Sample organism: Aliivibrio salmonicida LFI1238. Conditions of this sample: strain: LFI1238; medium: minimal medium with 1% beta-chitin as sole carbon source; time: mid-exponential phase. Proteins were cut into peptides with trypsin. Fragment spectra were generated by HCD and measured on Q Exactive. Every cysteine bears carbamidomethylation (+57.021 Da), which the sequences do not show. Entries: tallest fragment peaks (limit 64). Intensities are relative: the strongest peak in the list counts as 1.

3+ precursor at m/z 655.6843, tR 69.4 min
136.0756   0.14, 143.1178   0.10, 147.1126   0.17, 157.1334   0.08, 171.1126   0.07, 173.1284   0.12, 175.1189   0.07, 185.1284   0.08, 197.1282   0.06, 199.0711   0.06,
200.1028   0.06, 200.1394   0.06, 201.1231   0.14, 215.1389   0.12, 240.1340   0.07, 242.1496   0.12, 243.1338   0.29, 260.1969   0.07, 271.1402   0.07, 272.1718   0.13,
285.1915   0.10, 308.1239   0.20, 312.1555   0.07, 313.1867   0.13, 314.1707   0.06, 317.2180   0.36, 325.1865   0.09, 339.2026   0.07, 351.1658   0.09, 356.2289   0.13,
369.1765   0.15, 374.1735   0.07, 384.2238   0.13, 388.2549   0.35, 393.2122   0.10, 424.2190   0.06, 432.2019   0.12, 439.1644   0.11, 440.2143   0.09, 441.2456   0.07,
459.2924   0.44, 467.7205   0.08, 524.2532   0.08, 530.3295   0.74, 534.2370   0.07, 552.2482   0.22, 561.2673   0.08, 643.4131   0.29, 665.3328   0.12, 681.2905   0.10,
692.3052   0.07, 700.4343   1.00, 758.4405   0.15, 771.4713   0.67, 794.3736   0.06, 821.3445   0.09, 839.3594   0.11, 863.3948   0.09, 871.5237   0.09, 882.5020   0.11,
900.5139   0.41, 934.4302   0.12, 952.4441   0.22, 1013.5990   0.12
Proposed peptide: ISGYMLESALEAGLAAAGLK (0.99)
Chemical formula: C87H145N21O28S | Monoisotopic mass: 1964.0289 Da | Precursor error: +1.1 ppm | Matched intensity: 76% | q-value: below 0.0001 | Protein: Phosphoglucosamine mutase (glmM, B6END8) | Position in protein: 53-72 | Taxon: Aliivibrio salmonicida | Neutral mass: 1964.031 Da | Residues whose order the peaks leave open: I1-S2, G3-M5, S8-A9
Peak annotations:
136.0756   0.14 imm Y, 143.1178   0.10 int GL-CO, 147.1126   0.17 y1, 157.1334   0.08 int AL-CO, 171.1126   0.07 int GL, 173.1284   0.12 a2, 175.1189   0.07 n/a, 185.1284   0.08 int AL, 197.1282   0.06 n/a, 199.0711   0.06 n/a,
200.1028   0.06 int AAG, 200.1394   0.06 n/a, 201.1231   0.14 b2, 215.1389   0.12 int LE-CO, 240.1340   0.07 b3-H2O, 242.1496   0.12 int AGL, 243.1338   0.29 int LE, 260.1969   0.07 y2, 271.1402   0.07 int AAAG, 272.1718   0.13 n/a,
285.1915   0.10 n/a, 308.1239   0.20 int SGY, 312.1555   0.07 n/a, 313.1867   0.13 int AGLA, 314.1707   0.06 int ALE, 317.2180   0.36 y3, 325.1865   0.09 n/a, 339.2026   0.07 n/a, 351.1658   0.09 n/a, 356.2289   0.13 n/a,
369.1765   0.15 n/a, 374.1735   0.07 int MLE, 384.2238   0.13 n/a, 388.2549   0.35 y4, 393.2122   0.10 n/a, 424.2190   0.06 n/a, 432.2019   0.12 n/a, 439.1644   0.11 int SGYM, 440.2143   0.09 n/a, 441.2456   0.07 n/a,
459.2924   0.44 y5, 467.7205   0.08 n/a, 524.2532   0.08 a5, 530.3295   0.74 y6, 534.2370   0.07 b5-H2O, 552.2482   0.22 b5, 561.2673   0.08 n/a, 643.4131   0.29 y7, 665.3328   0.12 b6, 681.2905   0.10 n/a,
692.3052   0.07 n/a, 700.4343   1.00 y8, 758.4405   0.15 n/a, 771.4713   0.67 y9, 794.3736   0.06 b7, 821.3445   0.09 n/a, 839.3594   0.11 n/a, 863.3948   0.09 b8-H2O, 871.5237   0.09 n/a, 882.5020   0.11 y10-H2O,
900.5139   0.41 y10, 934.4302   0.12 b9-H2O, 952.4441   0.22 b9, 1013.5990   0.12 y11